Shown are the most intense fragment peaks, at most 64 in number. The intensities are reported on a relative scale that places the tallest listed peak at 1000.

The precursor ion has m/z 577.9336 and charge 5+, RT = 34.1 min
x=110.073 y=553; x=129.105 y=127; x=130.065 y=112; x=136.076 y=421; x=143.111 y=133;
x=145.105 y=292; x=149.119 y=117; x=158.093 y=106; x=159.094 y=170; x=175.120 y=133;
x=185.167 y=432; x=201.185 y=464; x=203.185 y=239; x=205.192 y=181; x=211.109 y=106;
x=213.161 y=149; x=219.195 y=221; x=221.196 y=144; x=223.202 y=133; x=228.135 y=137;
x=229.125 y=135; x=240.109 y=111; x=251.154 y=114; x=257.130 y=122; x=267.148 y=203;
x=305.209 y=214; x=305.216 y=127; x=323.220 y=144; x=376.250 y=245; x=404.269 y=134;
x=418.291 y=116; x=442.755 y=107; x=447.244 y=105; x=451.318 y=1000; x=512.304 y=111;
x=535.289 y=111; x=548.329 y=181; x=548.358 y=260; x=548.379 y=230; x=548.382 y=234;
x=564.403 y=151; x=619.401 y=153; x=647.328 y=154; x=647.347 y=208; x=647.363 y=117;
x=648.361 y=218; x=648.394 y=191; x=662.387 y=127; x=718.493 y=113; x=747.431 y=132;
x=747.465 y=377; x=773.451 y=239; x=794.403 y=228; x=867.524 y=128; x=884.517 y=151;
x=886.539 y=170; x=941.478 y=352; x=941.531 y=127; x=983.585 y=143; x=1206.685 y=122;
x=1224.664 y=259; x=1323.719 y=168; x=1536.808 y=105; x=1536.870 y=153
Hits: {"[iTRAQ8plex]-ATAPQLHSNVVNYVQQIVAPK[iTRAQ8plex]": "99%"}
Modified residues: an iTRAQ 8-plex tag on the N-terminus and an iTRAQ 8-plex tag on K21
Chemical formula: C116[13C]14H213N35[15N]2O36
Calculated mass: 2884.6384 Da
Error: -2.4 ppm
Matched intensity: 31%
Source protein: Peptidase M1 leukotriene A4 hydrolase/aminopeptidase C-terminal domain-containing protein (RNPEP, A0ABI7YND1)
Species: Felis catus
Observed mass: 2884.632 Da
Order not shown by the fragments: T2-A3, P4-Q5, S8-N9, V11-N12, Y13-V18
Peaks accounted for: {"451.318": "y1", "110.073": "imm(H)", "136.076": "imm(Y)", "1224.664": "b9", "376.250": "b1", "773.451": "b5", "548.379": "y2", "548.329": "b3", "886.539": "b6", "1323.719": "b10", "619.401": "y3", "1536.870": "b12", "512.304": "b7++"}

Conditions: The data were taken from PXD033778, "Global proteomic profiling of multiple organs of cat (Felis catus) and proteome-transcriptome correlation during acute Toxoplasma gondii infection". The sample was prepared from Felis catus. Recorded for this sample: time: 7 days post-infection. The proteins had been digested by trypsin. The instrument was TripleTOF 5600.